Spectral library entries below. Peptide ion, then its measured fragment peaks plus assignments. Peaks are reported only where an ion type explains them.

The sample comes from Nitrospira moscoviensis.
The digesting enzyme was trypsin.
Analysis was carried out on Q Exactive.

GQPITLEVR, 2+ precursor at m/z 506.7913
72.081 19 imm V
84.045 38 imm E-H2O
86.097 90 imm L/I
101.071 18 imm Q
102.055 13 imm E
158.091 13 a2+
169.060 64 b2-NH3+
175.118 44 y1+
183.148 91 int. PI-CO
186.087 66 b2+
187.143 75 int. IT-CO
211.143 29 int. PI
215.138 37 int. IT
274.186 39 y2+
312.190 12 int. PIT
414.251 14 y7++
516.311 18 y4+
617.359 100 y5+
730.442 25 y6+
827.494 89 y7+
Certainty: confident

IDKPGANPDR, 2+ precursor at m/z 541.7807
84.081 39 imm K-NH3
86.097 40 imm L/I
112.086 13 imm R-NH3
129.111 6 imm R
175.118 42 y1+
201.122 10 a2+
226.116 31 int. PGA
340.159 6 int. PGAN
363.677 20 y7++
387.195 8 y3+
419.213 7 y8-NH3++
427.727 15 y8++
629.295 19 y6+
726.348 100 y7+
969.461 6 y9+
Certainty: confident